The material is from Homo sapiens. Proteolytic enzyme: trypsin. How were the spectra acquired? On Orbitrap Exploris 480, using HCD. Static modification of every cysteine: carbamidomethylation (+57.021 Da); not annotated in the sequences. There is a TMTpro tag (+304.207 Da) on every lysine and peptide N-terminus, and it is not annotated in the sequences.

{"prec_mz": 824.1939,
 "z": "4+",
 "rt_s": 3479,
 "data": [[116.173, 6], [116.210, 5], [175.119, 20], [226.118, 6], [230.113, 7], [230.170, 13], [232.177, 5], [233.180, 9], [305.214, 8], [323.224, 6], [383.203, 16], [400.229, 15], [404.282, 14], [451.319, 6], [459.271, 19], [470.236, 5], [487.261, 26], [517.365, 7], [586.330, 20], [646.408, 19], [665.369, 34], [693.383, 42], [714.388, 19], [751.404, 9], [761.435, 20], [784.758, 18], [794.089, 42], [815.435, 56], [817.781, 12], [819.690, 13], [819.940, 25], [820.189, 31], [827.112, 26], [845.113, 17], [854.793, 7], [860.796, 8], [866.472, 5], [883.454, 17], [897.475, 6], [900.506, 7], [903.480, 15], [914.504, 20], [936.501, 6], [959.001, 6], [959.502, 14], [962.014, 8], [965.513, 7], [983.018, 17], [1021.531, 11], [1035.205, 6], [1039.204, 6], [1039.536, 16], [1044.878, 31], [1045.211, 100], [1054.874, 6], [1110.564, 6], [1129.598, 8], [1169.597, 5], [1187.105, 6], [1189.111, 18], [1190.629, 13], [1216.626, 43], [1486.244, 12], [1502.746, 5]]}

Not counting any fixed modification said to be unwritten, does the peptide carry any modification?
None.

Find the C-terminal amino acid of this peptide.
Arginine (R)

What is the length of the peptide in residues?
A total of 25 residues.

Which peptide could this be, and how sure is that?
VLEDRPLSDKGSGDSSQVTQVSPQR (very high, 99%)

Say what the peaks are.
y1 at 175.12, int PQ at 226.12, int TQ at 230.11, intact tag at 305.21, y3-NH3 at 383.20, y3 at 400.23, b1 at 404.28, b5++ at 459.27, y4-NH3 at 470.24, y4 at 487.26, b2 at 517.37, y5 at 586.33, b3 at 646.41, b9++ at 665.37, b14+++ at 693.38, y6 at 714.39, b16+++ at 751.40, b4 at 761.44, b17+++ at 794.09, y7 at 815.44, p-H2O++++ at 819.69, p-NH3++++ at 819.94, p-NH3++++ isotope at 820.19, b18+++ at 827.11, y21+++ at 845.11, b19+++ at 860.80, y22+++ at 883.45, y8-NH3 at 897.48, b5-NH3 at 900.51, b20+++ at 903.48, y8 at 914.50, b21+++ at 936.50, b22+++ at 965.51, y16++ at 983.02, y10 at 1129.60, y20++ at 1189.11, b17++ at 1190.63, y11 at 1216.63